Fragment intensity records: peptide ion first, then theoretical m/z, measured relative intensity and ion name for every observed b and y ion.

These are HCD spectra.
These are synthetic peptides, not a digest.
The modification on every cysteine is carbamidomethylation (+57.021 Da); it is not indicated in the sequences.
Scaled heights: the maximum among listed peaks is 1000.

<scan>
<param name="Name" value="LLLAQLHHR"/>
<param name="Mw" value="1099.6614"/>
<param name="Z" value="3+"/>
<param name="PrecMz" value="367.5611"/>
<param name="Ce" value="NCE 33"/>
<productMz>175.119 225.122 227.175 281.664 312.178 340.259 345.693 381.212 437.754 449.237 494.296 539.355 562.321 690.379 761.417 874.501</productMz>
<int>793 187 457 119 774 13 124 729 374 1000 51 5 902 574 765 70</int>
<label>"y1" "y3++" "b2" "y4++" "y2" "b3" "y5++" "y6++" "y7++" "y3" "y8++" "b5" "y4" "y5" "y6" "y7"</label>
</scan>

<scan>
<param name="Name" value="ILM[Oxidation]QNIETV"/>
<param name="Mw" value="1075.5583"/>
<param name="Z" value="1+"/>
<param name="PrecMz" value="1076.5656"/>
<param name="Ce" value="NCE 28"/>
<productMz>227.175 374.211 502.269 575.304 616.312 703.362 729.396 850.398 858.439 959.487</productMz>
<int>59 299 201 44 1000 108 823 91 278 121</int>
<label>"b2" "b3" "b4" "y5" "b5" "y6" "b6" "y7" "b7" "b8"</label>
</scan>

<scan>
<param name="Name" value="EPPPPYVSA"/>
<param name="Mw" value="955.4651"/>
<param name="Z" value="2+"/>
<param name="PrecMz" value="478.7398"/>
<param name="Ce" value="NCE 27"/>
<productMz>177.087 227.103 276.155 324.155 421.208 518.261 536.271 633.324 681.324 730.377 780.393 867.425</productMz>
<int>1000 26 36 34 29 49 28 102 335 168 367 32</int>
<label>"y2" "b2" "y3" "b3" "b4" "b5" "y5" "y6" "b6" "y7" "b7" "b8"</label>
</scan>

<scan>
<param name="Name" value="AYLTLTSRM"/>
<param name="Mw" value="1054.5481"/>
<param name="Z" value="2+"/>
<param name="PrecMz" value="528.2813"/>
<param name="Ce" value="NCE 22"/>
<productMz>150.058 235.108 304.165 306.159 348.192 354.689 393.191 411.231 449.239 453.756 492.763 494.239 562.324 607.323 663.371 708.371 750.403 821.455 906.504 984.518</productMz>
<int>50 815 10 34 373 14 177 269 238 90 55 663 91 480 32 1000 2 618 52 10</int>
<label>"y1" "b2" "y5++" "y2" "b3" "y6++" "y3" "y7++" "b4" "b8++" "y8++" "y4" "b5" "y5" "b6" "y6" "b7" "y7" "b8" "y8"</label>
</scan>

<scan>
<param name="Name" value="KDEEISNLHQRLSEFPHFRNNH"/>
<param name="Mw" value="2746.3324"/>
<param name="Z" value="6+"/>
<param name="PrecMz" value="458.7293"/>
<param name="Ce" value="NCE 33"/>
<productMz>156.077 244.129 270.120 275.469 307.819 308.153 344.170 351.669 356.842 373.172 412.699 461.226 465.232 502.214 517.602 518.596 534.760 540.264 561.282 606.968 615.298 642.797 644.663 682.677 687.332 699.339 711.688 777.390 816.373 824.391 840.421 841.419 909.948 921.444</productMz>
<int>1000 362 29 7 45 55 151 25 14 223 245 415 9 551 15 58 189 89 416 395 113 56 125 43 217 20 74 15 16 88 13 42 15 65</int>
<label>"y1" "b2" "y2" "y6+++" "y7+++" "b5++" "y5++" "b6++" "y8+++" "b3" "y6++" "y7++" "b8++" "b4" "b13+++" "y12+++" "y8++" "y4" "y13+++" "y14+++" "b5" "y10++" "y15+++" "y16+++" "y5" "y11++" "y17+++" "y12++" "b7" "y6" "b14++" "y13++" "y14++" "y7"</label>
</scan>

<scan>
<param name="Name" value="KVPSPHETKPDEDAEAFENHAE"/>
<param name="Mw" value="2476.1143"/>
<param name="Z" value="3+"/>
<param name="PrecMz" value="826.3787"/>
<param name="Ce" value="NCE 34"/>
<productMz>148.060 219.098 228.171 356.156 412.255 470.199 599.242 730.854 737.292 746.310 775.410 801.339 817.348 866.413 916.384 946.390 984.914 1004.552 1017.427 1033.440 1061.490 1125.483 1132.454 1261.497 1376.524 1473.576</productMz>
<int>211 158 604 1000 60 521 595 68 181 521 54 116 730 69 176 316 158 63 381 368 113 476 159 91 59 157</int>
<label>"y1" "y2" "b2" "y3" "b4" "y4" "y5" "b13++" "y13++" "y6" "b7" "y14++" "y7" "b16++" "y16++" "y8" "y17++" "b9" "y9" "y18++" "b19++" "y20++" "y10" "y11" "y12" "y13"</label>
</scan>

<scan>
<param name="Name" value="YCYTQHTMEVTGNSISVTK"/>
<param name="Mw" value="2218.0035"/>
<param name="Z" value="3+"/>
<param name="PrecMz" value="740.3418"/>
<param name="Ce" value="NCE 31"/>
<productMz>147.113 248.160 324.101 347.229 427.169 434.261 453.748 477.692 487.165 543.213 547.345 607.734 634.377 657.268 707.792 748.420 752.377 805.441 816.406 853.330 866.930 906.489 948.462 954.377 1005.557 1028.477 1085.418 1134.600 1214.460 1265.641 1313.529 1366.688</productMz>
<int>187 469 992 172 72 553 69 160 26 72 151 238 237 24 26 228 183 851 34 38 188 1000 522 89 321 158 99 194 279 180 79 138</int>
<label>"y1" "y2" "b2" "y3" "b6++" "y4" "y9++" "b7++" "b3" "b8++" "y5" "b9++" "y6" "b10++" "b11++" "y7" "y14++" "y8" "y15++" "b6" "y16++" "y9" "y17++" "b7" "y10" "y18++" "b8" "y11" "b9" "y12" "b10" "y13"</label>
</scan>

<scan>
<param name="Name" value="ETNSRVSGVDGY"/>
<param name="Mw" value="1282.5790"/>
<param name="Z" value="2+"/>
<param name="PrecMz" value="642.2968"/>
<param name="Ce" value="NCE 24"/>
<productMz>182.081 231.098 239.103 345.140 354.130 387.691 432.173 453.198 465.736 510.219 523.249 527.252 551.760 577.775 588.274 597.251 687.342 696.320 774.374 831.396 852.421 930.464 939.453 1045.491 1053.496 1102.512 1154.544</productMz>
<int>721 131 790 22 1000 3 16 70 75 211 229 45 272 35 118 245 257 75 237 108 41 752 69 312 146 200 8</int>
<label>"y1" "b2" "y2" "b3" "y3" "b7++" "b4" "y4" "b9++" "y5" "b10++" "y10++" "b11++" "y11++" "b5" "y6" "b6" "y7" "b7" "b8" "y8" "b9" "y9" "b10" "y10" "b11" "y11"</label>
</scan>

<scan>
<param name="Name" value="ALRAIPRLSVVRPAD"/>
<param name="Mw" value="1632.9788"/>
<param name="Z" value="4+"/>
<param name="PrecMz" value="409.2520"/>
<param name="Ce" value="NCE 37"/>
<productMz>134.045 171.118 185.128 205.082 206.637 263.179 302.135 341.230 389.756 412.267 444.958 446.298 458.236 477.309 483.960 489.814 506.799 521.654 525.351 555.325 557.304 588.882 611.867 647.385 656.373 715.459 743.405 856.489 891.589 978.621</productMz>
<int>199 36 80 31 15 16 264 387 238 272 127 56 371 93 60 373 48 170 784 1000 365 62 17 48 43 24 120 145 14 13</int>
<label>"y1" "b3++" "b2" "y2" "b4++" "b5++" "y3" "b3" "b7++" "b4" "b12+++" "b8++" "y4" "b13+++" "y13+++" "b9++" "y9++" "y14+++" "b5" "y10++" "y5" "b11++" "y11++" "y12++" "y6" "b13++" "y7" "y8" "b8" "b9"</label>
</scan>